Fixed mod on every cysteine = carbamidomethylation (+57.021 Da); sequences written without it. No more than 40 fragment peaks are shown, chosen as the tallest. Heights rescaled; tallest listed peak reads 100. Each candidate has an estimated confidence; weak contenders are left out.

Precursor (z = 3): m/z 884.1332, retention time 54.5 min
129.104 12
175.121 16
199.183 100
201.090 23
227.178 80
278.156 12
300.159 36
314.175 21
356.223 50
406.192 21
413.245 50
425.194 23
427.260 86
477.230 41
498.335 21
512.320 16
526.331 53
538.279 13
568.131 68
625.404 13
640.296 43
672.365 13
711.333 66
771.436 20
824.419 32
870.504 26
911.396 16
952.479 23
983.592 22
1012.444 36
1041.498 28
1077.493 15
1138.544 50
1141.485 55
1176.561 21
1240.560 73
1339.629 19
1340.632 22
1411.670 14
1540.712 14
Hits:
1. DLTDKVVVITGGSGGLGEQIAYACAR | 0.90
Formula: C113H188N32O39S
Mass error: +13.0 ppm
Residues whose order the peaks leave open: D1-V6, T10-L16, G17-E18, C24-A25
What each peak is:
mz,ion
175.121,y(1)
406.192,y(3)
477.230,y(4)
640.296,y(5)
711.333,y(6)
824.419,y(7)
952.479,y(8)
1138.544,y(10)
672.365,b(6)
771.436,b(7)
870.504,b(8)
983.592,b(9)
300.159,int(LGE)
Looks chimeric with: LIEAVVETDEELM(+15.99)MK [z=2] - b(2) 227.178, y(2) 278.156, b(3) 356.223, y(3) 425.194, b(4) 427.260, b(5) 526.331, y(4) 538.279, b(6) 625.404, y(7) 911.396, y(8) 1012.444, y(9) 1141.485, y(10) 1240.560, y(11) 1339.629

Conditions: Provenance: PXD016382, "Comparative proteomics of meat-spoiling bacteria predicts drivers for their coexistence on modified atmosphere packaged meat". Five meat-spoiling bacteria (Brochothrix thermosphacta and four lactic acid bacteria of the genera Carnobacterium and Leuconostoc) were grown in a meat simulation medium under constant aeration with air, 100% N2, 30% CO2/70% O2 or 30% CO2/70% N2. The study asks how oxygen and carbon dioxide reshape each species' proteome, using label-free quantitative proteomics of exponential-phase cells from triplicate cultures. Protein cleavage by trypsin. Recorded with HCD fragmentation (instrument: Q Exactive HF-X).